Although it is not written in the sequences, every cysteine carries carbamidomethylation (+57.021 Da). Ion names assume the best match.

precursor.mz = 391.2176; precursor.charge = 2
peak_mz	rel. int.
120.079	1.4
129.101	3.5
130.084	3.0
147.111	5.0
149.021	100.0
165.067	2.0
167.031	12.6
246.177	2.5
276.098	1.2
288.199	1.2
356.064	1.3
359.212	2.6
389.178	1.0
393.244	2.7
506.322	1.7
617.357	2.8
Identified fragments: y1 (147.11), y1-H2O (129.10), y1-NH3 (130.08), y6-NH3 (617.36), y3 (393.24), y2 (246.18), Imm-F (120.08), b4 (389.18)
Suggested sequence: M[Oxidation]GIAFVK
Chance of being right: 0.90
Monoisotopic mass: 780.4204 Da
Share of listed intensity explained: 15%
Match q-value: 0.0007
Measured neutral mass: 780.421 Da
Stretches of unproven order: M1-A4

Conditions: Organism of origin: Arabidopsis thaliana. The digest was prepared with trypsin. Fragmentation by HCD; spectra measured on Orbitrap Exploris 480.